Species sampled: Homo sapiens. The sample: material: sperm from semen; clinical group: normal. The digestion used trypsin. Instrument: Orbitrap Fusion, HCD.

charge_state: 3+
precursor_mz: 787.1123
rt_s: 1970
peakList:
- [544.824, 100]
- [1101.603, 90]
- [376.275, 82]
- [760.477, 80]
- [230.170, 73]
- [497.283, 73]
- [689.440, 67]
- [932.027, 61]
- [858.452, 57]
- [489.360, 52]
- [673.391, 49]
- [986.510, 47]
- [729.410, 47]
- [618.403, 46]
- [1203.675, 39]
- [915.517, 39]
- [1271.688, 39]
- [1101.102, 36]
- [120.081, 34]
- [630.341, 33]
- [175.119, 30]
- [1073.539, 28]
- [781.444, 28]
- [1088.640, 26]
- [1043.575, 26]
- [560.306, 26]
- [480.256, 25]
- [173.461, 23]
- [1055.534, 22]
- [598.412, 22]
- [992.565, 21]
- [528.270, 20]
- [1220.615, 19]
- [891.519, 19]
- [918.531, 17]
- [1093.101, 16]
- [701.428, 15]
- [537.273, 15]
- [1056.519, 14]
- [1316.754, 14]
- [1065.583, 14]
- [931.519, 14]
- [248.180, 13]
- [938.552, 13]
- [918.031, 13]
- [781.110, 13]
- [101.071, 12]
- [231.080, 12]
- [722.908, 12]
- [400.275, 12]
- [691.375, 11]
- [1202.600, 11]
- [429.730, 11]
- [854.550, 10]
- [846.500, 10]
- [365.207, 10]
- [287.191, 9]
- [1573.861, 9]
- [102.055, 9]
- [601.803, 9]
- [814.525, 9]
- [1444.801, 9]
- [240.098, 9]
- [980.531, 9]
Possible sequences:
1) [TMT6plex]-GLC[Carbamidomethyl]LLEQIDSFK[TMT6plex]PPQR, probability 99%
Formula: C100[13C]8H177N25[15N]2O29S
Precursor mass error: +0.7 ppm
Matched intensity: 43%
Bonds covered: 11 of 15
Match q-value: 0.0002
Protein: HBS1-like protein (HBS1L, Q9Y450)
Taxon: Homo sapiens
Precursor neutral mass: 2358.315 Da
Peak labels:
- y7++, 544.824
- whole tag, 230.170
- y4, 497.283
- b12++, 932.027
- b4, 673.391
- y8, 1203.675
- b6, 915.517
- b9, 1271.688
- imm. F, 120.081
- y1, 175.119
- precursor-NH3+++, 781.444
- y7, 1088.640
- b7, 1043.575
- b3, 560.306
- y4-NH3, 480.256
- b15++, 1093.101
- y9, 1316.754
- precursor-H2O+++, 781.110
- imm. Q, 101.071
- y10++, 722.908
- b2, 400.275
- b1, 287.191
- y11, 1573.861
- imm. E, 102.055
- y10, 1444.801
- y14++, 980.531
Probably co-isolated: [TMT6plex]-NATNVEQSFM[Oxidation]TMAAEIK[TMT6plex] (3+), giving y1 376.275, y2 489.360, y3 618.403, b4 630.341, y4 689.440, b5 729.410, y5 760.477, b6 858.452, y6 891.519, b7 986.510, y7 992.565, b8 1073.539, b9 1220.615